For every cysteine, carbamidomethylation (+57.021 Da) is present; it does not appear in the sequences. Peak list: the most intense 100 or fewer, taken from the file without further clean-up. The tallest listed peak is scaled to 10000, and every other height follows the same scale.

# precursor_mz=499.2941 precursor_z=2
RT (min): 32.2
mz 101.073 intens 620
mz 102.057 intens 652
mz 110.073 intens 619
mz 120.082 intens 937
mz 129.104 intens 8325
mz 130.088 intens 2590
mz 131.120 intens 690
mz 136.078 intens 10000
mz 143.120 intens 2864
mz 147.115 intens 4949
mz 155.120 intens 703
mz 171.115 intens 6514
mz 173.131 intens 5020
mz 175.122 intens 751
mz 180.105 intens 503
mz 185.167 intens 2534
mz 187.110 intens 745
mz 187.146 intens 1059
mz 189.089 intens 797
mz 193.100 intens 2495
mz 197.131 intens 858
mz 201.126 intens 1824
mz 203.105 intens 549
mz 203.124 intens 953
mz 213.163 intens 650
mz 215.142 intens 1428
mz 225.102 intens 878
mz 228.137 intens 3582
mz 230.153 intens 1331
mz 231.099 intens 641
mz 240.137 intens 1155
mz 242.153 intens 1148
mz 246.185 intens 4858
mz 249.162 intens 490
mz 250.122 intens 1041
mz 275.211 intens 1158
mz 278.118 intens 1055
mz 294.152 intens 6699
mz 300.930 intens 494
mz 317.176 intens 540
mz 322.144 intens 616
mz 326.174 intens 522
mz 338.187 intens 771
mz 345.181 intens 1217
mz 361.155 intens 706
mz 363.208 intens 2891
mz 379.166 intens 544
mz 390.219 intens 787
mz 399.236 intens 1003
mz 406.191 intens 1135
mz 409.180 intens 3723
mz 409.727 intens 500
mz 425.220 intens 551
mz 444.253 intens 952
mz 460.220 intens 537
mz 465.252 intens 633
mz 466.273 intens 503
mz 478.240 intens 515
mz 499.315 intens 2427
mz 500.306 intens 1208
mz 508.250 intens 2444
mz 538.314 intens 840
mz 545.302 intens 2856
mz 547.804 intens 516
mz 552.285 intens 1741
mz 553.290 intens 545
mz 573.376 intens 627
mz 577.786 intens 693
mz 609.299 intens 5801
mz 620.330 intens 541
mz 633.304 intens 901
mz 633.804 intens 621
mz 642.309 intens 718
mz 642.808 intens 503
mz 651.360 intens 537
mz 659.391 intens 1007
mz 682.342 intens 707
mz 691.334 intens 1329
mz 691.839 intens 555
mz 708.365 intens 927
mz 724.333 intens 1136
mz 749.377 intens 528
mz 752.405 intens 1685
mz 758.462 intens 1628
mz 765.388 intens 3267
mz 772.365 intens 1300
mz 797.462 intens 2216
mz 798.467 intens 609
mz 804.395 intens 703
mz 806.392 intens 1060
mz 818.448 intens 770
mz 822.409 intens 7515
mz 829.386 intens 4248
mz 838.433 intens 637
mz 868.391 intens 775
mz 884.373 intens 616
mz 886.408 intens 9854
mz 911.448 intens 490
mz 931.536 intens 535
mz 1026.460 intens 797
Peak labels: 147.115 y1 | 246.185 y2 | 797.462 y7 | 399.236 y7++ | 201.126 b2 | 425.220 b4 | 752.405 b7 | 129.104 y1-H2O | 130.088 y1-NH3 | 173.131 a2 | 110.073 imm H | 798.467 y7 isotope
Suggested sequence: TVSHLVDVK (0.45)
Neutral mass: 996.574 Da

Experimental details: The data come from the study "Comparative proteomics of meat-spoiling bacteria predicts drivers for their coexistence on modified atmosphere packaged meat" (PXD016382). Experimental condition: material: bacterial cells; medium: meat simulation medium; time: exponential growth phase. Protein digestion was performed with trypsin. Precursors were fragmented using HCD; instrument: Q Exactive HF-X.